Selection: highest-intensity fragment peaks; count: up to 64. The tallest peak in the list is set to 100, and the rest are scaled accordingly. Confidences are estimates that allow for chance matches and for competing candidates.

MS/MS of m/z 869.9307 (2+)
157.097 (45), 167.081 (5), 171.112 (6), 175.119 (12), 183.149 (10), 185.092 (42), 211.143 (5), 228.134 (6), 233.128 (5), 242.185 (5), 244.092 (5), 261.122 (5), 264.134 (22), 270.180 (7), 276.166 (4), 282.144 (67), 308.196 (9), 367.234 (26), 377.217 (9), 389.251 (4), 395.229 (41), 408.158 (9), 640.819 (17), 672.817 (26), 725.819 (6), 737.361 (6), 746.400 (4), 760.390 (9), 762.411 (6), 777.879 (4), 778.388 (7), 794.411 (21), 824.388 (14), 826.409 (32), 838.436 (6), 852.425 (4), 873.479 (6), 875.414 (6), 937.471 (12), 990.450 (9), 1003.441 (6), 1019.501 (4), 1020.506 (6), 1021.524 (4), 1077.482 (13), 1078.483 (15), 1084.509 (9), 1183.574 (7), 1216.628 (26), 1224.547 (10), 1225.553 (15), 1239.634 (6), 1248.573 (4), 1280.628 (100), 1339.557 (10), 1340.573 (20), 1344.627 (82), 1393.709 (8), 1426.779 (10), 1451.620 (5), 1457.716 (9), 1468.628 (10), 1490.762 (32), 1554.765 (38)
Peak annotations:
y(11)-CH4SO: 1280.628
y(11): 1344.627
b(3): 282.144
a(2): 157.097
b(2): 185.092
b(4): 395.229
y(13): 1554.765
y(14)^2: 826.409
y(13)-CH4SO: 1490.762
a(4): 367.234
y(11)^2: 672.817
b(3)-H2O: 264.134
y(14)-CH4SO^2: 794.411
y(11)-CH4SO^2: 640.819
y(7): 824.388
y(8): 937.471
y(1): 175.119
internal PL-CO: 183.149
internal PPL: 308.196
y(12): 1457.716
internal PYM(ox): 408.158
y(9): 1084.509
y(7)-CH4SO: 760.390
b(4)-H2O: 377.217
y(12)-CH4SO: 1393.709
y(10)-CH4SO: 1183.574
y(9)-CH4SO: 1020.506
y(6): 737.361
y(8)-CH4SO: 873.479
internal PY-CO: 233.128
b(2)-H2O: 167.081
internal PY: 261.122
internal PL: 211.143
y(13)^2: 777.879
Ranked matches:
1. SPPLPYM(ox)LSSM(ox)LQSR (99%)
PTMs: oxidation on M7 and oxidation on M11 | Elemental formula: C75H123N19O24S2 | Mass error: +2.2 ppm | Intensity explained: 75% | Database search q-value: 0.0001 | Observed mass: 1737.847 Da

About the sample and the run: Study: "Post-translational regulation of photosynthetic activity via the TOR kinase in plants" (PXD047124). The sample was taken from Nicotiana benthamiana. Experimental condition: material: leaf; treatment: biotin labelling; extract: streptavidin enrichment of biotinylated proteins. The peptides come from proteins digested with trypsin. Data were collected with HCD fragmentation on Q Exactive.